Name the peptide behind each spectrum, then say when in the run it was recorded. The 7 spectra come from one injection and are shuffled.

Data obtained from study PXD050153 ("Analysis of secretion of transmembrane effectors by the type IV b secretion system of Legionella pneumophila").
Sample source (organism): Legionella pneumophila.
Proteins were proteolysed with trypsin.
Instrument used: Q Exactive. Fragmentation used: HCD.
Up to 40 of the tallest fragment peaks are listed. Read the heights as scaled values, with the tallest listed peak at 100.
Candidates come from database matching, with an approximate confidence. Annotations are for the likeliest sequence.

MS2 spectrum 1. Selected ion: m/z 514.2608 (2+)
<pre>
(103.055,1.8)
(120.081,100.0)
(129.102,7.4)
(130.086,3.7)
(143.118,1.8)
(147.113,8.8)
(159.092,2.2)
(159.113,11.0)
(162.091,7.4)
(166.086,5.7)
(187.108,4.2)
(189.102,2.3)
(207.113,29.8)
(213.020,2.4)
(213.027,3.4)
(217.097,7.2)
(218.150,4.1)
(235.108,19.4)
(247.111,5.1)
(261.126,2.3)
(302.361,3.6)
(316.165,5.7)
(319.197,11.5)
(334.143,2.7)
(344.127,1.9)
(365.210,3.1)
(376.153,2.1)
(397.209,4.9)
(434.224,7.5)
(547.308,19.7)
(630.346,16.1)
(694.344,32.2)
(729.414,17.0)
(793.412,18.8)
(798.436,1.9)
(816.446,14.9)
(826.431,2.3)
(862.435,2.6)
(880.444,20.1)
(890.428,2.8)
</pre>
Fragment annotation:
147.113 y(1)
218.150 y(2)
319.197 y(3)
434.224 y(4)
547.308 y(5)
694.344 y(6)
793.412 y(7)
397.209 y(7)^2+
880.444 y(8)
235.108 b(2)
129.102 y(1)-H2O
130.086 y(1)-NH3
630.346 y(6)-CH4SO
729.414 y(7)-CH4SO
365.210 y(7)-CH4SO^2+
816.446 y(8)-CH4SO
862.435 y(8)-H2O
217.097 b(2)-H2O
316.165 b(3)-H2O
207.113 a(2)
159.113 internal SV-CO
187.108 internal SV
247.111 internal VM(+15.99)
261.126 internal M(+15.99)L
334.143 internal SVM(+15.99)
376.153 internal M(+15.99)LD
120.081 immonium F
Best match: FSVM(+15.99)LDTAK, probability 99%
Recorded at 24.0 min

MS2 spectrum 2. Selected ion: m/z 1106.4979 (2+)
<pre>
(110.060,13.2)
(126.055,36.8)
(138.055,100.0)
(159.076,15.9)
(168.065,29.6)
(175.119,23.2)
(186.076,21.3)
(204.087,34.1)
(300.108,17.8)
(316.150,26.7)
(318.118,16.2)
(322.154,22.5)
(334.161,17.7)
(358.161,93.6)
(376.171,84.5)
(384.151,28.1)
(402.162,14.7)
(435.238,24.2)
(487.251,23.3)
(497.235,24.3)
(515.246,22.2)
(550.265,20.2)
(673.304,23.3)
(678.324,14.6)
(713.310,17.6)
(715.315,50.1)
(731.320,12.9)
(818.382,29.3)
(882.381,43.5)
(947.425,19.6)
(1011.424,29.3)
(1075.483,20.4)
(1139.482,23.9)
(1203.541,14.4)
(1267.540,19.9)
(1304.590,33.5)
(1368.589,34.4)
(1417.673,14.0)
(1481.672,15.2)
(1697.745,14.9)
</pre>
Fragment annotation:
175.119 y(1)
322.154 y(2)
435.238 y(3)
550.265 y(4)
678.324 y(5)
882.381 y(7)
1011.424 y(8)
1139.482 y(9)
1267.540 y(10)
1368.589 y(11)
1481.672 y(12)
1697.745 y(14)
159.076 b(2)
402.162 b(5)
515.246 b(6)
731.320 b(8)
818.382 y(7)-CH4SO
947.425 y(8)-CH4SO
1075.483 y(9)-CH4SO
1203.541 y(10)-CH4SO
1304.590 y(11)-CH4SO
1417.673 y(12)-CH4SO
384.151 b(5)-H2O
497.235 b(6)-H2O
713.310 b(8)-H2O
487.251 a(6)
Best match: SAADGLSELTQQEGM(+15.99)QDIM(+15.99)R, probability 99%
Recorded at 28.0 min

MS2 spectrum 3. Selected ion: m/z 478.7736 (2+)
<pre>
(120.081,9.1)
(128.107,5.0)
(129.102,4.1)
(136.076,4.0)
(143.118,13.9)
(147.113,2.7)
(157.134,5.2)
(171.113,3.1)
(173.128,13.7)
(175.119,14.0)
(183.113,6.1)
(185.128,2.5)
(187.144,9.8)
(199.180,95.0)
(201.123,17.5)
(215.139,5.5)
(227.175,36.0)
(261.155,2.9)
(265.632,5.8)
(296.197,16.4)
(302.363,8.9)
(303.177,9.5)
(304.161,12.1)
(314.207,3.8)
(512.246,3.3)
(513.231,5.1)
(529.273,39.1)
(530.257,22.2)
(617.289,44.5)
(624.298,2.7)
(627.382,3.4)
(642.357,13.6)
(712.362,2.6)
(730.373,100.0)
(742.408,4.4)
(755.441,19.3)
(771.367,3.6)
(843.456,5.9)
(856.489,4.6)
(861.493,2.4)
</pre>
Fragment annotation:
175.119 y(1)
304.161 y(2)
530.257 y(4)
265.632 y(4)^2+
617.289 y(5)
730.373 y(6)
843.456 y(7)
227.175 b(2)
512.246 y(4)-H2O
513.231 y(4)-NH3
712.362 y(6)-H2O
199.180 a(2)
173.128 internal IS-CO
183.113 internal IS-H2O
201.123 internal IS
296.197 internal IIS-H2O
314.207 internal IIS
Best match: LIISPEER, probability 99%
Recorded at 20.5 min

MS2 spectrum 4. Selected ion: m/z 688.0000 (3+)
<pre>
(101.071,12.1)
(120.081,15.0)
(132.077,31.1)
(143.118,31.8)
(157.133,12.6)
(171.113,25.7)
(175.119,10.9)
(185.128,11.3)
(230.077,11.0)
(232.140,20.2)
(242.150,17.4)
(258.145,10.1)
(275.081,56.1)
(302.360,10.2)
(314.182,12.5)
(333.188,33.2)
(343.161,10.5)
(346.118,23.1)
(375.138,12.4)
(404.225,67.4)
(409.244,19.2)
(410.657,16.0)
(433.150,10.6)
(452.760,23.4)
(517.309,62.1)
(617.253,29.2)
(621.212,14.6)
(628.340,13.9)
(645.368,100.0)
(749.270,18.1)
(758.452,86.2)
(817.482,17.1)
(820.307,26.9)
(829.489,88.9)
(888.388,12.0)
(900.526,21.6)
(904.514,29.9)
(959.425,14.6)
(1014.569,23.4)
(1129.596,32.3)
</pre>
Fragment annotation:
175.119 y(1)
232.140 y(2)
333.188 y(3)
404.225 y(4)
517.309 y(5)
645.368 y(6)
758.452 y(7)
829.489 y(8)
900.526 y(9)
1014.569 y(10)
1129.596 y(11)
275.081 b(2)
346.118 b(3)
433.150 b(4)
621.212 b(6)
749.270 b(7)
820.307 b(8)
628.340 y(6)-NH3
314.182 y(6)-H2O^2+
157.133 internal AL-CO
185.128 internal AL
230.077 internal DN
242.150 internal IQ
343.161 internal LDN
101.071 immonium Q
Best match: NC(+57.02)ASGMQALDNAAIQIATGR, probability 99%
Recorded at 45.4 min

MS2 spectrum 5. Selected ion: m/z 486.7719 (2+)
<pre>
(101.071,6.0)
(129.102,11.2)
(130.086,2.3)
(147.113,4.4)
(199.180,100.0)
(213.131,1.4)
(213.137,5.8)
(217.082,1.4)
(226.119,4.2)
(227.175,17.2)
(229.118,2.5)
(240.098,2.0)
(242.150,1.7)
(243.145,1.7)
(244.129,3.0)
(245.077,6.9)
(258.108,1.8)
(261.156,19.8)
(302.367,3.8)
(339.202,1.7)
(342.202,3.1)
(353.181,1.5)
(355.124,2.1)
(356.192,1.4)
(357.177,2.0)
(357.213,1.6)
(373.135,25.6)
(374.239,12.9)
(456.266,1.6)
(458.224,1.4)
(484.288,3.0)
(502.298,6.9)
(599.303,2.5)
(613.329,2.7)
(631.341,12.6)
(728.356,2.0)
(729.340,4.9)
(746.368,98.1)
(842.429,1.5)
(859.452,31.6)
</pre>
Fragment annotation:
147.113 y(1)
261.156 y(2)
374.239 y(3)
502.298 y(4)
631.341 y(5)
746.368 y(6)
859.452 y(7)
227.175 b(2)
342.202 b(3)
599.303 b(5)
129.102 y(1)-H2O
130.086 y(1)-NH3
243.145 y(2)-H2O
244.129 y(2)-NH3
357.213 y(3)-NH3
484.288 y(4)-H2O
613.329 y(5)-H2O
728.356 y(6)-H2O
729.340 y(6)-NH3
842.429 y(7)-NH3
199.180 a(2)
217.082 internal DE-CO
229.118 internal ID
240.098 internal EQ-H2O
242.150 internal QL
245.077 internal DE
258.108 internal EQ
355.124 internal DEQ-H2O
356.192 internal QLN
373.135 internal DEQ
101.071 immonium Q
Best match: IIDEQLNK, probability 99%
Recorded at 14.5 min

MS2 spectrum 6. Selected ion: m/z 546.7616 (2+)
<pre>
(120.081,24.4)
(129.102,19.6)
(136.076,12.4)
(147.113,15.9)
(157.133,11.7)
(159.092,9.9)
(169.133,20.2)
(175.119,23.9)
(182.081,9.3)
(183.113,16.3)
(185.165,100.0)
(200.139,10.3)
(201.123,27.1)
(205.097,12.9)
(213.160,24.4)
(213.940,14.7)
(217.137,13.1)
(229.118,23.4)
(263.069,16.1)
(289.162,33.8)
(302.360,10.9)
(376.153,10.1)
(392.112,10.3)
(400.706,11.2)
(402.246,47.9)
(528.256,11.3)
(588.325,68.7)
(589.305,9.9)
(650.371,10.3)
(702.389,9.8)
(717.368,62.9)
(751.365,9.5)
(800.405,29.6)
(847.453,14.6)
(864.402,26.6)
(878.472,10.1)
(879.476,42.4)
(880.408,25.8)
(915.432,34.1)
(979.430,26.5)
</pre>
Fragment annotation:
175.119 y(1)
289.162 y(2)
402.246 y(3)
588.325 y(4)
717.368 y(5)
864.402 y(6)
979.430 y(7)
229.118 b(2)
376.153 b(3)
800.405 y(6)-CH4SO
915.432 y(7)-CH4SO
201.123 a(2)
392.112 internal DM(+15.99)E
159.092 immonium W
Best match: LDM(+15.99)EWINR, probability 99%
Recorded at 22.6 min

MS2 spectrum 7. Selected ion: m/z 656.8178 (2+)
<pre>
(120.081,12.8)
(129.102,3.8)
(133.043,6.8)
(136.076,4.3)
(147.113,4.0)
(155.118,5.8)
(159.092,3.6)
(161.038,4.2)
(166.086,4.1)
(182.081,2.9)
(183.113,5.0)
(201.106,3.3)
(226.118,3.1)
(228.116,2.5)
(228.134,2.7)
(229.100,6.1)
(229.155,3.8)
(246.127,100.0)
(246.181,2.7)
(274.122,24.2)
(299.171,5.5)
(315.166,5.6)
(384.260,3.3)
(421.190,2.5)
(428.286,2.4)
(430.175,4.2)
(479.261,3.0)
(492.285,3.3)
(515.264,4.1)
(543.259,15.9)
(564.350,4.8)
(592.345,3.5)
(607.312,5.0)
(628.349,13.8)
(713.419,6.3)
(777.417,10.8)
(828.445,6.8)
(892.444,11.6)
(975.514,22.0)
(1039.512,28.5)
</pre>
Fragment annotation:
147.113 y(1)
246.181 y(2)
492.285 y(4)
607.312 y(5)
777.417 y(7)
892.444 y(8)
1039.512 y(9)
274.122 b(2)
421.190 b(3)
129.102 y(1)-H2O
229.155 y(2)-NH3
428.286 y(4)-CH4SO
713.419 y(7)-CH4SO
828.445 y(8)-CH4SO
975.514 y(9)-CH4SO
133.043 a(1)
246.127 a(2)
120.081 immonium F
Best match: C(+57.02)IFDGIDM(+15.99)VVK, probability 99%
Recorded at 36.8 min